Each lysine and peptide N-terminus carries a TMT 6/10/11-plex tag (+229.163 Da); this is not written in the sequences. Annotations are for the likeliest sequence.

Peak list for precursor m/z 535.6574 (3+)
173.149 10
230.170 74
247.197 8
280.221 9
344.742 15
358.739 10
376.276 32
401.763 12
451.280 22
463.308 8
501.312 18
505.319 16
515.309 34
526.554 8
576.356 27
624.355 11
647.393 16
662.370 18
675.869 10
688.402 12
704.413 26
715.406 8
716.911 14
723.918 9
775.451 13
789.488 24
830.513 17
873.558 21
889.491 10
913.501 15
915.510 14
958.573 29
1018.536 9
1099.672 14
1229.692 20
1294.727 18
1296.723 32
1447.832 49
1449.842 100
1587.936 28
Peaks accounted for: tag ion at 230.170, b2^2+ at 358.739, y1 at 376.276, b4^2+ at 451.280, y2 at 505.319, b6^2+ at 515.309, y3 at 576.356, y4 at 647.393, y5 at 704.413, y6 at 775.451, b3 at 830.513, y7 at 889.491, b5 at 958.573, y8 at 1018.536, b8 at 1229.692
Peptide: KENAGAAEK (confident, 99%)
PTMs: only the fixed ones; Molecular formula: C61[13C]12H124N15[15N]3O21; Monoisotopic mass: 1603.9502 Da; Intensity explained: 42%; Neutral mass: 1603.950 Da

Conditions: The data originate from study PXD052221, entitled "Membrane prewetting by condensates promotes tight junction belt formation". The analysed material came from Canis lupus familiaris. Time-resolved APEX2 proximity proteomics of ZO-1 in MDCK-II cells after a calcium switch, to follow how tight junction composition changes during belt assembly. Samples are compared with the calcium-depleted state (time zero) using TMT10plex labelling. Recorded for this sample: strain: MDCK-II. Digestion was done with trypsin. MS used: Orbitrap Fusion Lumos.